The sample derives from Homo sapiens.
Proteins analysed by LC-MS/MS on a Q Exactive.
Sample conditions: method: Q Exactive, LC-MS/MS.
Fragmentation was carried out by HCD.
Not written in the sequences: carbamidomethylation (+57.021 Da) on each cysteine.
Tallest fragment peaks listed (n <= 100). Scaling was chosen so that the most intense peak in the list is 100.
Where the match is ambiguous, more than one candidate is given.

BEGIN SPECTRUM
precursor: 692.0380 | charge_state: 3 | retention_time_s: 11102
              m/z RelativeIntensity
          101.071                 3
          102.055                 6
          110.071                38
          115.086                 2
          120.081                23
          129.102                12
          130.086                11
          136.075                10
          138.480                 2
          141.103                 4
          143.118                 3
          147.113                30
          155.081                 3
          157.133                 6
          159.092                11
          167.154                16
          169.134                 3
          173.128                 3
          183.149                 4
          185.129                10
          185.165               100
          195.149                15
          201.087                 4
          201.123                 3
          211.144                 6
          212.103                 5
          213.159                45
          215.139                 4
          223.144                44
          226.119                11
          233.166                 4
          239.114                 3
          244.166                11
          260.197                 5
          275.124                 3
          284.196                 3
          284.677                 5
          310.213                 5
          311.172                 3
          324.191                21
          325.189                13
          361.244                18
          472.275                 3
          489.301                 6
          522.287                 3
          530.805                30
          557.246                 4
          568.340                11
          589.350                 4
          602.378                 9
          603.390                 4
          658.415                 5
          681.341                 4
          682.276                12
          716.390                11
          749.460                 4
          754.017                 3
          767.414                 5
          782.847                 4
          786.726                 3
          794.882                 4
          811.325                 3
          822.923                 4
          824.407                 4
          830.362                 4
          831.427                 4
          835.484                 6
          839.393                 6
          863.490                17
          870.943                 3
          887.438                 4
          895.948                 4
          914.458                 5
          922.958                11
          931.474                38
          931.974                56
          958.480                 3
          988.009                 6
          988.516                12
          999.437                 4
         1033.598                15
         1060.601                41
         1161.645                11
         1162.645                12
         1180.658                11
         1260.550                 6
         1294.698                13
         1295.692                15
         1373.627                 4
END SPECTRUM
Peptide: VLAEETHNFGLNFLQTIK
Confidence in the match: 99%
Calculated monoisotopic mass: 2073.0895 Da; Error: +1.3 ppm; Matched intensity: 60%; Bonds covered: 15 of 17; Species: Homo sapiens; Observed mass: 2073.092 Da; Order taken from the database: E5-T6, G10-L11
Annotated peaks: Imm-Q 101.071, Imm-E 102.055, Imm-H 110.071, Imm-F 120.081, y1-H2O 129.102, y1-NH3 130.086, y1 147.113, int LA-CO 157.133, int LA 185.129, a2 185.165, b2-H2O 195.149, int AE 201.087, b2 213.159, int TI 215.139, int TH 239.114, y2 260.197, b3 284.196, y3 361.244, y4-NH3 472.275, y4 489.301, y5 602.378, y12²⁺ 716.390, y6 749.460, y14-NH3²⁺ 822.923, y14²⁺ 831.427, y7 863.490, y15-NH3²⁺ 887.438, y15²⁺ 895.948, y16-NH3²⁺ 922.958, y16²⁺ 931.474, y16²⁺ iso1 931.974, y17²⁺ 988.009, y17²⁺ iso1 988.516, y9 1033.598, y10-H2O 1162.645, y10 1180.658, y11 1294.698, y11 iso1 1295.692